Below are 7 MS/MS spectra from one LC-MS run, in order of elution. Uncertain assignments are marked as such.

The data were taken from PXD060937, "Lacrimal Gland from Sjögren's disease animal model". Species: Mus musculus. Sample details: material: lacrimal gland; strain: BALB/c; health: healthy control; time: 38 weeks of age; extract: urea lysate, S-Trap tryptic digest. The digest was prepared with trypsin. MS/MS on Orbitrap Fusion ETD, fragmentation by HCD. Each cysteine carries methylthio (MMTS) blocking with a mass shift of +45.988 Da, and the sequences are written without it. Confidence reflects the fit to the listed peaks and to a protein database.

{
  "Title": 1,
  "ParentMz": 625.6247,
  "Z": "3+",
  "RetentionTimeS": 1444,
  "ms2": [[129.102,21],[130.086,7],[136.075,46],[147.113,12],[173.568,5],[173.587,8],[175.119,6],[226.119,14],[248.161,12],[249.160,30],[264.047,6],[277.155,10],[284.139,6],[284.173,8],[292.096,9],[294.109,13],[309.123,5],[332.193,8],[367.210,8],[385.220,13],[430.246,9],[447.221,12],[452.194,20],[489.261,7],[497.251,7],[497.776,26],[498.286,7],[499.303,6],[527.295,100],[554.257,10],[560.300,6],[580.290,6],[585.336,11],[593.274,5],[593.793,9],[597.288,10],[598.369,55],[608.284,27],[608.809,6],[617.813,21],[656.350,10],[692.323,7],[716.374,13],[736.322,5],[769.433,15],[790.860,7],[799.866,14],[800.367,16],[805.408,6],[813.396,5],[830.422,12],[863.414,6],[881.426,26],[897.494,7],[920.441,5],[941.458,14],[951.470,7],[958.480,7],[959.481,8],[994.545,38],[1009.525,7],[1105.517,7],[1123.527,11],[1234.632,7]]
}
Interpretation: YLCNTPQKPNDRDHK
Probability correct: 90%
Error: -2.2 ppm
Protein's organism: Mus musculus
Assigned peaks: 147.113: y1 | 284.173: y2 | 881.426: y7 | 1009.525: y8 | 1234.632: y10 | 617.813: y10 2+ | 799.866: y13 2+ | 277.155: b2 | 129.102: y1-H2O | 130.086: y1-NH3 | 863.414: y7-H2O | 608.809: y10-H2O 2+ | 790.860: y13-H2O 2+ | 249.160: a2 | 136.075: Imm-Y | 800.367: y13 2+ 13C

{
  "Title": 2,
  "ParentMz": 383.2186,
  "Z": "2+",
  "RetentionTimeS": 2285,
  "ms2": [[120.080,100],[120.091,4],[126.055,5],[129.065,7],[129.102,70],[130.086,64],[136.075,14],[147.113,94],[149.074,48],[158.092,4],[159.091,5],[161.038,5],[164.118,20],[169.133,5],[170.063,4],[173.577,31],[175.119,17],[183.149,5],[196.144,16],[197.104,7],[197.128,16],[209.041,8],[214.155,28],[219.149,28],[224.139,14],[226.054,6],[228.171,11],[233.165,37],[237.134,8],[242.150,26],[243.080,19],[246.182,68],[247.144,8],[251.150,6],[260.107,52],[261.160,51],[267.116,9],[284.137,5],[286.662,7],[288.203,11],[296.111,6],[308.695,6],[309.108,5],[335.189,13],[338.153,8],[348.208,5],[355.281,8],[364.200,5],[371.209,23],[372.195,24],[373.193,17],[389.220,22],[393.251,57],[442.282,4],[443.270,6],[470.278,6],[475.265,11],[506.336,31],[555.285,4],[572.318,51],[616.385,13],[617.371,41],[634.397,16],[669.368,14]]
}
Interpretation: no confident match

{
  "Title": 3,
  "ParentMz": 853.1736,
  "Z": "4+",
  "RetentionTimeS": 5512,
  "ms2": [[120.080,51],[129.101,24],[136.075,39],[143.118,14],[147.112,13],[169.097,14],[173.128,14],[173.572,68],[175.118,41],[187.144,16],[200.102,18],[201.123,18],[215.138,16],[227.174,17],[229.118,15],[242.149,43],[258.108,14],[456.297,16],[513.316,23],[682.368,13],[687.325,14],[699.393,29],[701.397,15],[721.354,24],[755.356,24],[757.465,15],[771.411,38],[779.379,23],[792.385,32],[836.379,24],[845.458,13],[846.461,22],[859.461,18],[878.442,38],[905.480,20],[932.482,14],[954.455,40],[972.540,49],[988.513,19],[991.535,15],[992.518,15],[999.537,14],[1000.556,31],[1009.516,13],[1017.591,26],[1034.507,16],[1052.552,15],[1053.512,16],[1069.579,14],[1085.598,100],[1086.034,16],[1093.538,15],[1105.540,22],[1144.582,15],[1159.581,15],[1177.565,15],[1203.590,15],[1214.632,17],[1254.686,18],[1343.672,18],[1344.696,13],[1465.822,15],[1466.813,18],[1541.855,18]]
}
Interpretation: LPGCVPAAAQPGSYPALSAQAAQEPAAFWGPLAR
Probability correct: 90%
Error: -2.8 ppm
Protein's organism: Mus musculus
Assigned peaks: 175.118: y1 | 456.297: y4 | 513.316: y5 | 699.393: y6 | 846.461: y7 | 1085.598: y10 | 1214.632: y11 | 755.356: b8 | 954.455: b10 | 682.368: y6-NH3 | 1177.565: b13-H2O | 120.080: Imm-F | 136.075: Imm-Y

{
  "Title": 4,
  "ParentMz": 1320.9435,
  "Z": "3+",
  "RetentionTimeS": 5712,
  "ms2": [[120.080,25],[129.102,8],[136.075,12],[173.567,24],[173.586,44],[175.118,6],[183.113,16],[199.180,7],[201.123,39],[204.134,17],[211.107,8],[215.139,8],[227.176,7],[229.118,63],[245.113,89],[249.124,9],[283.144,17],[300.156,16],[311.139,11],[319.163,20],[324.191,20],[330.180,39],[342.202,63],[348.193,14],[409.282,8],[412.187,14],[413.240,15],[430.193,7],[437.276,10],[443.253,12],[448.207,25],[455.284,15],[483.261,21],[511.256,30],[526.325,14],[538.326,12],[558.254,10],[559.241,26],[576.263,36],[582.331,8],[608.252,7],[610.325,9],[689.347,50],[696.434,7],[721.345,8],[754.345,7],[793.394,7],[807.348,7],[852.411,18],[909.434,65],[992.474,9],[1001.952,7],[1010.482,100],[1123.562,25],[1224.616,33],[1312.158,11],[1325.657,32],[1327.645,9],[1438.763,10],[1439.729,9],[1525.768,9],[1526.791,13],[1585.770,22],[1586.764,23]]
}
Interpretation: unassigned
Some peaks fit a peptide that may have been co-isolated: DLAILLGMLDPVEKDDNNMPVTAR, 2+, precursor 1320.67. Ions: 175.118: y1 | 229.118: b2 | 300.156: b3 | 413.240: b4 | 526.325: b5 | 696.434: b7 | 1585.770: y14

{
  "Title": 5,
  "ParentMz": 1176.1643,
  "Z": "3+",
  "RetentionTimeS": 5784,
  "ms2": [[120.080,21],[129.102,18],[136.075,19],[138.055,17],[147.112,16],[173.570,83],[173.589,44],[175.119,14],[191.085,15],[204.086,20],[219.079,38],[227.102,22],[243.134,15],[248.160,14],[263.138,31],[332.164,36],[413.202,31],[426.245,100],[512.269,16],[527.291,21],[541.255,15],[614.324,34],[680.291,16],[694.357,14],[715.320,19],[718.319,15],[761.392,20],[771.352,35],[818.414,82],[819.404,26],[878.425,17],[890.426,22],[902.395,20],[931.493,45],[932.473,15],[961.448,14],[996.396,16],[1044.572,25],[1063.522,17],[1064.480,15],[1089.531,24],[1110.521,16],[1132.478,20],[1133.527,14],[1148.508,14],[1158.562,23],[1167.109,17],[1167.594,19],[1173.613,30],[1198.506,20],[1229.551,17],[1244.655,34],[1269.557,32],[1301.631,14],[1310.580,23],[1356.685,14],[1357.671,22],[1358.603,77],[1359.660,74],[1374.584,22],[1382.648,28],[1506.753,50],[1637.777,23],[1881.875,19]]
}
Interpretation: SMLFM[Oxidation]QWGQIVDHDMDFAPETEMGSDTYTK
Probability correct: 45%
Other candidates: SMLFMQWGQIVDHDM[Oxidation]DFAPETEMGSDTYTK [40%]
Protein's organism: Mus musculus
Assigned peaks for the leading candidate: 147.112: y1 | 248.160: y2 | 512.269: y4 | 771.352: y7 | 902.395: y8 | 1132.478: y10 | 1358.603: y12 | 715.320: y13 2+ | 219.079: b2 | 332.164: b3 | 129.102: y1-H2O | 191.085: a2 | 120.080: Imm-F | 136.075: Imm-Y

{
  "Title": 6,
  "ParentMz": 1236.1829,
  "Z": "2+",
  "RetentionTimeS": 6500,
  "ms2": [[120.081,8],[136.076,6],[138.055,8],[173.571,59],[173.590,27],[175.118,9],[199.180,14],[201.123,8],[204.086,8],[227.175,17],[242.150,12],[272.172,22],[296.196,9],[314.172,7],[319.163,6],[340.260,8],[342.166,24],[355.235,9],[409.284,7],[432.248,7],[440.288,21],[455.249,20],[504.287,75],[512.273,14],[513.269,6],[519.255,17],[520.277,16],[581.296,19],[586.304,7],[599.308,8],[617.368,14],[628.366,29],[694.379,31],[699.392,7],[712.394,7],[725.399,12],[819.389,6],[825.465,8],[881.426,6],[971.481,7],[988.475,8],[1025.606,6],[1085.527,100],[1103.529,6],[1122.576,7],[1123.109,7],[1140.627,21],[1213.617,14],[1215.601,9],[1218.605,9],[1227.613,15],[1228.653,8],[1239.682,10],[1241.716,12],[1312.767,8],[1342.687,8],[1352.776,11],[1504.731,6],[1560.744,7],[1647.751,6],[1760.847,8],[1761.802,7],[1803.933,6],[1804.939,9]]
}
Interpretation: LLLQSLGDSTMAGVLNQLLPM[Oxidation]IK
Probability correct: 90%
Error: -1.1 ppm
Protein's organism: Mus musculus
Assigned peaks: 504.287: y4 | 617.368: y5 | 1241.716: y11 | 1312.767: y12 | 1803.933: y17 | 1123.109: y21 2+ | 227.175: b2 | 340.260: b3 | 440.288: y4-CH4SO | 1213.617: b12-NH3 | 199.180: a2 | 1804.939: y17 13C

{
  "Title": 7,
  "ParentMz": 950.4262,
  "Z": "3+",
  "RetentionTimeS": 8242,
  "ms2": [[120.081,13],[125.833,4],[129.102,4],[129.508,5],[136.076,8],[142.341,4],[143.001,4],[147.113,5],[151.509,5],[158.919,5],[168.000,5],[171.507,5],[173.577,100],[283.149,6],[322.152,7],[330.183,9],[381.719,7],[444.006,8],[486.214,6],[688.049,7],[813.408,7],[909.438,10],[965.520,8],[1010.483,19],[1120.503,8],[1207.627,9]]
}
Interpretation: none found